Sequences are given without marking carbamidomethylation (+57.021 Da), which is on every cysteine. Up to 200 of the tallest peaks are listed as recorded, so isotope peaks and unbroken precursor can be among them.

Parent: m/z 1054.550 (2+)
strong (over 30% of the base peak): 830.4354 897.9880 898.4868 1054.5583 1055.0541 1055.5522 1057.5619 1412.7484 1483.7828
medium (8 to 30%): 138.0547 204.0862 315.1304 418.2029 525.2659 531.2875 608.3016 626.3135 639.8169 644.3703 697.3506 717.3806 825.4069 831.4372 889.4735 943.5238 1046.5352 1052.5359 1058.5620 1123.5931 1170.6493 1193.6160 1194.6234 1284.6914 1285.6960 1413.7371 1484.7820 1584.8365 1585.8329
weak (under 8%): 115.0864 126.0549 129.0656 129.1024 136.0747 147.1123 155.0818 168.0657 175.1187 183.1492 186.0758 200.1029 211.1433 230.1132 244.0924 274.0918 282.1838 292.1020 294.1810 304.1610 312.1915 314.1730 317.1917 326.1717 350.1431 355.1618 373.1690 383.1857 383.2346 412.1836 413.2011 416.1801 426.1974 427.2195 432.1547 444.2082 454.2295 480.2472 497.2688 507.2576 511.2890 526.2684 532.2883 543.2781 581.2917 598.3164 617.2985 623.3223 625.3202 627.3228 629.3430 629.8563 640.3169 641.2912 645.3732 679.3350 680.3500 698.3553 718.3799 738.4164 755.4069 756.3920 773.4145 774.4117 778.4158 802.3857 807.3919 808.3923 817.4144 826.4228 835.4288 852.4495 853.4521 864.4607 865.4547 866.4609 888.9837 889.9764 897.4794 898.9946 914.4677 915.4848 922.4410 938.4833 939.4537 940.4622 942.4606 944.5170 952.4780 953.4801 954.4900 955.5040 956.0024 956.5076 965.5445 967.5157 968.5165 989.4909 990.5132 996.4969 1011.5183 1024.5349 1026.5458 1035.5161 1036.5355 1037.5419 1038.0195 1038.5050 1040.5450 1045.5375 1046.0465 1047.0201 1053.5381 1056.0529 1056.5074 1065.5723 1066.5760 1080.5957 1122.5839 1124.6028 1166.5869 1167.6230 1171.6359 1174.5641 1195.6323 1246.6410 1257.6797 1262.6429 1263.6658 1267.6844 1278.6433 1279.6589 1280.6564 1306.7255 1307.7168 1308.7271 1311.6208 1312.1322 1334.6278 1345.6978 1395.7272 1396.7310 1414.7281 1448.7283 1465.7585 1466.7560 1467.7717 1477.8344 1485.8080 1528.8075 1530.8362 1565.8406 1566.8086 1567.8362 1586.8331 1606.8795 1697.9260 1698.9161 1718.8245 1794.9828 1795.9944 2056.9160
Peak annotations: b2 129.0656, y1 175.1187, int. PL-CO 183.1492, b3 200.1029, int. PL 211.1433, int. NE 244.0924, int. PLT-H2O 294.1810, y2 304.1610, int. PLT 312.1915, y3 418.2029, b6-NH3 507.2576, int. PLTAQ 511.2890, y4 531.2875, y4 M+1 532.2883, b7-NH3 608.3016, y5 644.3703, y5 M+1 645.3732, b8-NH3 679.3350, y6-H2O 755.4069, y6-NH3 756.3920, y6 773.4145, y6 M+1 774.4117, b9-NH3 807.3919, y7 830.4354, y7 M+1 831.4372, y16-H2O^2 888.9837, y16-NH3^2 889.4735, y16-NH3^2 M+1 889.9764, y16^2 897.9880, y16^2 M+1 898.4868, y16^2 M+2 898.9946, y8 943.5238, y9-NH3 1040.5450, parent-NH3^2 1046.0465, parent^2 1054.5583, parent^2 M+1 1055.0541, y9 1057.5619, y9 M+1 1058.5620, y10 1170.6493, y11 1284.6914, y11 M+1 1285.6960, y12-NH3 1395.7272, y12-NH3 M+1 1396.7310, y12 1412.7484, y13-NH3 1466.7560, y13-NH3 M+1 1467.7717, y13 1483.7828, y13 M+1 1484.7820, y14-H2O 1566.8086, y14 1584.8365, y14 M+1 1585.8329, y14 M+2 1586.8331, y15 1697.9260, y15 M+1 1698.9161, y16 1794.9828, y16 M+1 1795.9944
Sequence: AGANPLTAQNINIGEILNER
Conf.: 0.90
PTMs: none; Cleavages seen: 18 of 19; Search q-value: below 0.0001; Protein: SusD family protein (BILFYP9_01239, A0A6N2SUC0); Position in protein: 486-505; Taxon: Bacteroides intestinalis; Stretches of unproven order: A1-G2

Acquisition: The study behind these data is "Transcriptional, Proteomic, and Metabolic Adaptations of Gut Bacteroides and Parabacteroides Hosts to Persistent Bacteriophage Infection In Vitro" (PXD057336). The sample was digested using trypsin. Setup: Orbitrap Exploris 480, HCD.